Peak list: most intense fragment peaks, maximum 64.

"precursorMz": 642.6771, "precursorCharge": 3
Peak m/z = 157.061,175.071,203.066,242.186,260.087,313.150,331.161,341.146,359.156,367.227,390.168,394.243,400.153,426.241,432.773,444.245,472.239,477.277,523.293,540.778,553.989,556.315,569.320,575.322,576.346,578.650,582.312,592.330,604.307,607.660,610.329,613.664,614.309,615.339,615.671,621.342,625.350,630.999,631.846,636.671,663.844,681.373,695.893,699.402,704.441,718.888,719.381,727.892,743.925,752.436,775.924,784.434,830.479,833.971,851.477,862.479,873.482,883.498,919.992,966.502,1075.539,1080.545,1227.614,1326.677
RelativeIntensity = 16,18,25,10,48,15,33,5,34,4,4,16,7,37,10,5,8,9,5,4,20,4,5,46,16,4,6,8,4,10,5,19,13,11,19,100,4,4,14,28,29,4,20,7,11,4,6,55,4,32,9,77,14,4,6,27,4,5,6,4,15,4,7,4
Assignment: SDGVIKVFNDM(ox)KVRKSS
How sure: 99%
Could also be: none close
Molecular formula: C82H140N24O27S
Precursor error: +2.8 ppm
Explained intensity: 83%
Residues the ladder does not order: R14-S17
Assignments: [(477.277, "y4"), (576.346, "y5"), (704.441, "y6"), (851.477, "y7"), (426.241, "y7++"), (966.502, "y8"), (1080.545, "y9"), (540.778, "y9++"), (1227.614, "y10"), (614.309, "y10++"), (1326.677, "y11"), (663.844, "y11++"), (727.892, "y12++"), (784.434, "y13++"), (833.971, "y14++"), (556.315, "y14+++"), (862.479, "y15++"), (575.322, "y15+++"), (919.992, "y16++"), (613.664, "y16+++"), (203.066, "b2"), (260.087, "b3"), (359.156, "b4"), (472.239, "b5"), (699.402, "b7"), (1075.539, "b10"), (394.243, "y7-CH4SO++"), (582.312, "y10-CH4SO++"), (631.846, "y11-CH4SO++"), (695.893, "y12-CH4SO++"), (718.888, "y12-H2O++"), (719.381, "y12-NH3++"), (752.436, "y13-CH4SO++"), (775.924, "y13-NH3++"), (830.479, "y15-CH4SO++"), (341.146, "b4-H2O"), (175.071, "a2"), (331.161, "a4"), (444.245, "a5"), (621.342, "p-CH4SO+++"), (636.671, "p-H2O+++"), (242.186, "internal IK")]

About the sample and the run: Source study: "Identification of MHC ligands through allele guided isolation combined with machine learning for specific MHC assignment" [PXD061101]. Taxonomy: Homo sapiens. Experimental condition: strain: LP-1; material: cell line MHC class I immunopeptides; extract: 50% acetonitrile C18 elution. Enzyme field: none; sample not digested. Data were collected with HCD fragmentation on Q Exactive.